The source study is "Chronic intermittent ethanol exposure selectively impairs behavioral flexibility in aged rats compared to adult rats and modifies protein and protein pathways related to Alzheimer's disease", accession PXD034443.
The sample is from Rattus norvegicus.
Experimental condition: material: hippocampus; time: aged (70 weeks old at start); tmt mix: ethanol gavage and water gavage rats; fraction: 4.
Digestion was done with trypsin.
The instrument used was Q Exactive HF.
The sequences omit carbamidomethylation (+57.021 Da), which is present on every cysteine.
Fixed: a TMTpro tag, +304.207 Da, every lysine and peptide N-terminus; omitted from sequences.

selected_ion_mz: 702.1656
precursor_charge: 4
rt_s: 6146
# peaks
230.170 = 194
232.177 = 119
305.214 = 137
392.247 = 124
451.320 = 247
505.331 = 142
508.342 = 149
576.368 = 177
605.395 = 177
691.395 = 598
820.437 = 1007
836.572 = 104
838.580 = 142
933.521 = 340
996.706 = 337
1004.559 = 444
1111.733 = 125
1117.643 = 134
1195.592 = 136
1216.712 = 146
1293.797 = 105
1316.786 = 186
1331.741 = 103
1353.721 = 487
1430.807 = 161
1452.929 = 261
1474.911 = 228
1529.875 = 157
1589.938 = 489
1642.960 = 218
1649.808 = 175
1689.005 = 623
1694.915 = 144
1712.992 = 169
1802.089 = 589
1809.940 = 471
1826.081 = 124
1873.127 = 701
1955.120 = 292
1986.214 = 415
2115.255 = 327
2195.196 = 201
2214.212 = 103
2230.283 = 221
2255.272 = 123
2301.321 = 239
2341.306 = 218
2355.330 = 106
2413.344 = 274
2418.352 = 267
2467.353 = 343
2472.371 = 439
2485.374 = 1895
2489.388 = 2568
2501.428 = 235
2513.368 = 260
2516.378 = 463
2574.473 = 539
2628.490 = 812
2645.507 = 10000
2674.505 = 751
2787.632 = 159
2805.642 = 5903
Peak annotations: 305.214 is cleaved tag | 392.247 is b1 | 451.320 is y1 | 505.331 is b2 | 576.368 is b3 | 691.395 is b4 | 820.437 is b5 | 933.521 is b6 | 996.706 is y3 | 1004.559 is b7 | 1111.733 is y4 | 1117.643 is b8 | 1216.712 is b9 | 1353.721 is b10 | 1452.929 is y7 | 1589.938 is y8 | 1689.005 is y9 | 1694.915 is b13 | 1802.089 is y10 | 1809.940 is b14 | 1873.127 is y11 | 1986.214 is y12 | 2115.255 is y13 | 2230.283 is y14 | 2301.321 is y15 | 2355.330 is b16 | 2805.642 is precursor
Plausible peptides:
* SLADELALVDVLEDKLK and a sodium ion in place of a proton (+21.982 Da), position not fixed by the fragments | 0.90
Species: Rattus norvegicus
Observed mass: 2804.633 Da